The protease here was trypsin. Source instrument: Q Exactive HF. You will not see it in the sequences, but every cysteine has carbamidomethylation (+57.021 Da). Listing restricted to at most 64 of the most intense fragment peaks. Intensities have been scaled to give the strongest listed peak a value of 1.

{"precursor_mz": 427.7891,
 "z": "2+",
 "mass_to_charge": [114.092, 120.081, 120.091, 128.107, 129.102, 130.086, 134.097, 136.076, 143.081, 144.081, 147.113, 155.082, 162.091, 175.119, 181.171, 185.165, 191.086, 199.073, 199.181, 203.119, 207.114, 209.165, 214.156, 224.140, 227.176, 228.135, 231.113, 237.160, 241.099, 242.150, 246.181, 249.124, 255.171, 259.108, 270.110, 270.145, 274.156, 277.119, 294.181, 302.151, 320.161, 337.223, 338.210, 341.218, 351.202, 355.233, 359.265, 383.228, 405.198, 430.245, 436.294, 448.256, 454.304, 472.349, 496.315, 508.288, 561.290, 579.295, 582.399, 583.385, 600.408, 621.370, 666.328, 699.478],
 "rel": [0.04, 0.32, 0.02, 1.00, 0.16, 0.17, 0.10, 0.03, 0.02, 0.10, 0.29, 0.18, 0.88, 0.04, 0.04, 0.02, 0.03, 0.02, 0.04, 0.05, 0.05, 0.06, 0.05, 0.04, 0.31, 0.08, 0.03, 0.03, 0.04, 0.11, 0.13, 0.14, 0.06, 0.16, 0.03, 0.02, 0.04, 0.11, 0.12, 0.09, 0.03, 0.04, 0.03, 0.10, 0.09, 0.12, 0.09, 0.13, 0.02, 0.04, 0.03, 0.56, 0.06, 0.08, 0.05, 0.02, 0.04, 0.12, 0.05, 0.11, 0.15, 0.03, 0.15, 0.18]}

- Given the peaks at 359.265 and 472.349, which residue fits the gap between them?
  Subtraction gives 113.084, which matches the residue mass of leucine or isoleucine (L/I) (113.084).

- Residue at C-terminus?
  The residue is lysine (K).

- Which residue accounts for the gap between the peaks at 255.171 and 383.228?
  The residue matching the gap of 128.057 is glutamine (Q), residue mass 128.059.

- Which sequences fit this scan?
  [Acetyl]-LVQLLVK
Assignment confidence: fairly high

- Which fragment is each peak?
  128.11 a1+ | 129.10 y1-H2O+ | 130.09 y1-NH3+ | 147.11 y1+ | 227.18 a2+ | 237.16 b2-H2O+ | 246.18 y2+ | 255.17 b2+ | 341.22 internal-VQL | 355.23 a3+ | 359.27 y3+ | 383.23 b3+ | 454.30 internal-VQLL | 472.35 y4+ | 496.32 b4+ | 583.39 y5-NH3+ | 600.41 y5+ | 699.48 y6+